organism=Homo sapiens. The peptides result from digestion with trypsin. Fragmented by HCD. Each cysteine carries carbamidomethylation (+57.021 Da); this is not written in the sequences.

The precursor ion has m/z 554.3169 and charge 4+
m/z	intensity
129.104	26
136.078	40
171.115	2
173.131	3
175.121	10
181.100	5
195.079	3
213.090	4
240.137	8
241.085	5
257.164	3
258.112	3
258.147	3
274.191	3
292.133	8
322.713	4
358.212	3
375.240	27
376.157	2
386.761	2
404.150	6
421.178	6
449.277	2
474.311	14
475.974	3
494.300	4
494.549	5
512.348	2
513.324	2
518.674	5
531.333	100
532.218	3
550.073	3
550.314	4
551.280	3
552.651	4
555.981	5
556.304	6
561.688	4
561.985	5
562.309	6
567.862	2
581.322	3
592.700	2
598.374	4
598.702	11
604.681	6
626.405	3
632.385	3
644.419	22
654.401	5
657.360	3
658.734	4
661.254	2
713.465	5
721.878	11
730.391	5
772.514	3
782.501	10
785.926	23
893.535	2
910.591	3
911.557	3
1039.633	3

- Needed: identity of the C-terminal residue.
  Arginine (R)

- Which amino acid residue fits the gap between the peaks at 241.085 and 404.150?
  The separation is 163.065, consistent with tyrosine (Y) at residue mass 163.063.

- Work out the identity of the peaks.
  175.121  y1
274.191  y2
375.240  y3
474.311  y4
531.333  y5
644.419  y6
322.713  y6^2
772.514  y7
386.761  y7^2
713.465  y13^2
475.974  y13^3
518.674  y14^3
561.688  y15^3
658.734  y17^3
494.300  y17^4
241.085  b2
404.150  b3
661.254  b5
551.280  b9^2
657.360  b11^2
721.878  b12^2
785.926  b13^2
561.985  b14^3
257.164  y2-NH3
358.212  y3-NH3
513.324  y5-H2O
626.405  y6-H2O
213.090  a2
376.157  a3
171.115  internal LG
240.137  internal EK-H2O
258.112  internal QE
258.147  internal EK
292.133  internal YQ
421.178  internal EYQ
136.078  Imm-Y
494.549  y17^4+i

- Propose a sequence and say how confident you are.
  [Gln->pyro-Glu]-QEYQEKGVRVLEKLGVTVR
Conf.: 99%
Competing matches: nothing close